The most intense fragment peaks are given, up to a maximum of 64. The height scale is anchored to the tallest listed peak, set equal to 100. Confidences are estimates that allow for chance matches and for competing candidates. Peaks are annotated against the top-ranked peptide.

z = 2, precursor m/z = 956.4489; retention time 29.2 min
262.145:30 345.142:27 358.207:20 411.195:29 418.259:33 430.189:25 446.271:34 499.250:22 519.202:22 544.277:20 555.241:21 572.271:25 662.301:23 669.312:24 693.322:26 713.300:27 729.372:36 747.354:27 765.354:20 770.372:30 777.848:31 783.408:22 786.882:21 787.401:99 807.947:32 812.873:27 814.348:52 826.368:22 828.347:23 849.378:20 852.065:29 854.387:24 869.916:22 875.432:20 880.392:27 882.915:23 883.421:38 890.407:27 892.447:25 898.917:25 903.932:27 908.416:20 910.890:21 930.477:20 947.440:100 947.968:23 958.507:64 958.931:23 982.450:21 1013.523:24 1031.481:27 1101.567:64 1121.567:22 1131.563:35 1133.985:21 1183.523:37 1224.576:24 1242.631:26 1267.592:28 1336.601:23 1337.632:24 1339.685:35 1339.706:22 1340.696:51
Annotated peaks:
mz,ion
446.271,y4
1183.523,y10
777.848,y13(2+) +SFH
882.915,y15(2+) +PL
358.207,b3 +FPL
729.372,b6 +SFH
544.277,y5-NH3
947.440,prec-H2O(2+)
883.421,y15(2+) M+1
Hits:
1) FPLSFHSDEYQDALSR, high
Mods: none | Molecular formula: C86H122N22O28 | Calculated mass: 1910.8799 Da | Precursor error: +1.8 ppm | Cleavages seen: 4 of 15 | Source protein: N-acetylgalactosamine-6-sulfatase (Galns, Q571E4) | Location: 450-465 | Organism: Mus musculus | Precursor neutral mass: 1910.883 Da

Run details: Sample: Mus musculus. Sample conditions: material: spleen macrophages; health: beta-thalassemia; genotype: Hbbth3/+ (heterozygous beta1/beta2 globin deletion). The protease used was trypsin. The spectra were recorded on timsTOF Pro 2.